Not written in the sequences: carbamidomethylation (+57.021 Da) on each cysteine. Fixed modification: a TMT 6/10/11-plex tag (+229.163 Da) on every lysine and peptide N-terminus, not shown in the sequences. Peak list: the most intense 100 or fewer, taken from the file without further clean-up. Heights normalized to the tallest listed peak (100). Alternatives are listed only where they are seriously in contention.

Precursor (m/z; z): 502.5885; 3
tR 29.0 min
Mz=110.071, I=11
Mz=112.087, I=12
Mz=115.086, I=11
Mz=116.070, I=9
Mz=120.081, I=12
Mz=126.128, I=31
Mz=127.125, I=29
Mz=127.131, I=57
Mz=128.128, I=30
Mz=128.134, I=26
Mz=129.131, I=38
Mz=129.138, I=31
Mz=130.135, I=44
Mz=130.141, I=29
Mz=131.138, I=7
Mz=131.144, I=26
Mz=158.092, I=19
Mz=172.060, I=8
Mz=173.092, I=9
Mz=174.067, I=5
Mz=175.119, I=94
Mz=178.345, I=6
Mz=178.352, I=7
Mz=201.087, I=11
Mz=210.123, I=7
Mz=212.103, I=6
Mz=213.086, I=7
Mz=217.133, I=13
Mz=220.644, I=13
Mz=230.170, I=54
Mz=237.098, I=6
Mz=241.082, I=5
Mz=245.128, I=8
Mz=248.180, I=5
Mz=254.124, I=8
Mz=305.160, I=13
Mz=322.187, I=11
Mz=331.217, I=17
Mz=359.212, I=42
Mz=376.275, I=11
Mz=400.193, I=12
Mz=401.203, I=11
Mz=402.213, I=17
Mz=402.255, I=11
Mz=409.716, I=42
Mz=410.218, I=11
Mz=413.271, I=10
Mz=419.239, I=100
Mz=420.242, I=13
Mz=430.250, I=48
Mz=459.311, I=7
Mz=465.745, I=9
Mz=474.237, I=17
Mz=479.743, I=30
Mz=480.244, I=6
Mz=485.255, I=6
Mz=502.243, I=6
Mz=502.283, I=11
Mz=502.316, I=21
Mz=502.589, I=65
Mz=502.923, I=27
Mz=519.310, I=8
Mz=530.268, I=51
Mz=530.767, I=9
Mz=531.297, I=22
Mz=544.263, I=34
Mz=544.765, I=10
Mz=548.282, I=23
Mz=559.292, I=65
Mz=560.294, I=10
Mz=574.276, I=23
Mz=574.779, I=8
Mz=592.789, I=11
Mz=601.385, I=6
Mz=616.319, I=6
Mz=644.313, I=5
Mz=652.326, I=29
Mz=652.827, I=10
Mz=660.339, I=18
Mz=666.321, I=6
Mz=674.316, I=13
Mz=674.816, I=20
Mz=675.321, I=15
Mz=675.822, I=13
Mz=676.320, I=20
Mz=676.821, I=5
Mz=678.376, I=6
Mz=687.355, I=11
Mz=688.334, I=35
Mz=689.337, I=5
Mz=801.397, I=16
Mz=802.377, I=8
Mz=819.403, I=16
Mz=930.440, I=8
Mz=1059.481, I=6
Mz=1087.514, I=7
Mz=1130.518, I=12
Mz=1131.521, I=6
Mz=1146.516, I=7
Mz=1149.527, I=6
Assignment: EAEENREPFR [0.99]
Modifications: only the fixed ones; Calculated mass: 1504.7473 Da; Precursor error: -2.4 ppm; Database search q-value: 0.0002; Source protein: Phospholipid-transporting ATPase IC (ATP8B1, O43520); Organism: Homo sapiens
Ions assigned: immonium R-NH3 112.087, immonium F 120.081, tag reporter 126.128, tag reporter 127.125, tag reporter 127.131, tag reporter 128.128, tag reporter 128.134, tag reporter 129.131, tag reporter 129.138, tag reporter 130.135, tag reporter 130.141, tag reporter 131.138, tag reporter 131.144, y1-NH3 158.092, int(AE-CO) 173.092, y1 175.119, int(AE) 201.087, y3²⁺ 210.123, int(PF-CO) 217.133, intact tag 230.170, int(PF) 245.128, y2-NH3 305.160, y2 322.187, a1 331.217, b1 359.212, int(ENR) 400.193, y6-NH3²⁺ 401.203, y3-NH3 402.213, a2 402.255, y6²⁺ 409.716, y6²⁺ M+1 410.218, y3 419.239, y3 M+1 420.242, b2 430.250, y7²⁺ 474.237, b6²⁺ 479.743, b6²⁺ M+1 480.244, precursor³⁺ 502.589, precursor³⁺ M+1 502.923, y4-H2O 530.268, a3 531.297, b7²⁺ 544.263, b7²⁺ M+1 544.765, y4 548.282, b3 559.292, b3 M+1 560.294, y9²⁺ 574.276, y9²⁺ M+1 574.779, b8²⁺ 592.789, a4 660.339, b9²⁺ 666.321, y5-NH3 687.355, b4 688.334, b4 M+1 689.337, y6-NH3 801.397, b5 802.377, y7-NH3 930.440, y8-NH3 1059.481, b7 1087.514, y9-NH3 1130.518, y9-NH3 M+1 1131.521

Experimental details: The study covers Homo sapiens and Mus musculus. Conditions of this sample: material: patient-derived xenograft tumor; clinical group: ER-positive breast cancer; fraction: 04. The protease used was trypsin. Spectra were acquired by HCD fragmentation; the instrument was LTQ Orbitrap.